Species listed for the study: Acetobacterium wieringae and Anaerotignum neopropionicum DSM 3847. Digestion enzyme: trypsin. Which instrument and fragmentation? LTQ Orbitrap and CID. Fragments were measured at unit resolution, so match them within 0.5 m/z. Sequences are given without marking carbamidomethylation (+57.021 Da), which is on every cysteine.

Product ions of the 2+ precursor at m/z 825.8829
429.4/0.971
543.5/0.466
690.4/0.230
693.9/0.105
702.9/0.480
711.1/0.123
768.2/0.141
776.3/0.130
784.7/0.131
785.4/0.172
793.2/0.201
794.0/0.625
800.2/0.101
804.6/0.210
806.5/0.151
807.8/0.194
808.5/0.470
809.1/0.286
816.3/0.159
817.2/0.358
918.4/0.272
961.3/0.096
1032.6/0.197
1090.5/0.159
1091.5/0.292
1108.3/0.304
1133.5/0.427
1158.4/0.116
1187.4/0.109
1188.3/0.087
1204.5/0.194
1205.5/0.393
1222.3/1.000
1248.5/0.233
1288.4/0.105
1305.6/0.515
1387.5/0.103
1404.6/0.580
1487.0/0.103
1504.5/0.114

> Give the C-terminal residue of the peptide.
That is lysine (K).

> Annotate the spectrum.
429.4 y4
543.5 y5 +N
690.4 y6 +F
804.6 y7 +N
918.4 y8 +N
1032.6 y9 +N
1133.5 y10 +T
1248.5 y11 +D
1305.6 y12 +G
1404.6 y13 +V
702.9 y13^2
776.3 y14^2 +M(+15.99)
961.3 b9
1108.3 b10 +F
1222.3 b11 +N
1504.5 b14 +PNA
1387.5 y13-NH3
693.9 y13-H2O^2
1090.5 b10-H2O
1091.5 b10-NH3
1204.5 b11-H2O
1205.5 b11-NH3
817.2 parent-H2O^2

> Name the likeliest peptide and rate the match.
VM(+15.99)VGDTNNNFNPNAK
Assignment confidence: 99%
Runners-up: none close